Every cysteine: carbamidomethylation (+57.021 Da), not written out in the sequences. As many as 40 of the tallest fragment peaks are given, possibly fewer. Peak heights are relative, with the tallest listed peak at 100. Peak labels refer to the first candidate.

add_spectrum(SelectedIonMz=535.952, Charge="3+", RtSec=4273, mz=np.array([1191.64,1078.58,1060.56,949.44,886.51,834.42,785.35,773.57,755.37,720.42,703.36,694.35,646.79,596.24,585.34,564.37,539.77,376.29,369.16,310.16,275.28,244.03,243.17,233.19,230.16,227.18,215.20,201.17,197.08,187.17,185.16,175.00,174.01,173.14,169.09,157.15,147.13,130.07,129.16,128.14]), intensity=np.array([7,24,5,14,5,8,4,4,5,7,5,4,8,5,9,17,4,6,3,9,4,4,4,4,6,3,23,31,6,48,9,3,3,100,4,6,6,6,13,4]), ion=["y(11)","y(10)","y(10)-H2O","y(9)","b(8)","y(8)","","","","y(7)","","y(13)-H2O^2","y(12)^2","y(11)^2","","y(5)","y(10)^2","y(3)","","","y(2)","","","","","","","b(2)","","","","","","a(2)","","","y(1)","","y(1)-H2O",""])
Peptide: SLLTIEDNGVGMTKK
Estimated probability: 99%
Could also be: -
PTMs: none
Backbone bonds with an ion: 11 of 14
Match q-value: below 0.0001
From protein: Histidine kinase/HSP90-like ATPase domain-containing protein (AB1Y20_002618, A0AB34JB56)
Location: 172-186
Precursor neutral mass: 1604.834 Da
Order not shown by the fragments: S1-L2, G9-V10, G11-M12

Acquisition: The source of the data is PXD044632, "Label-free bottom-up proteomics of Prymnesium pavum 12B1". Organism of origin: Prymnesium parvum. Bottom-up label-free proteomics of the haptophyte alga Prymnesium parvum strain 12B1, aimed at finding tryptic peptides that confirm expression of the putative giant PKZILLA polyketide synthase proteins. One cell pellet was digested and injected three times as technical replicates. Experimental condition: strain: 12B1; material: lyophilized cell pellet; extract: tryptic peptides (urea/SDS lysate). The digest was prepared with trypsin. Note that the data were acquired on Orbitrap Fusion with HCD fragmentation. The fragment scans are low resolution (about ±0.5 m/z).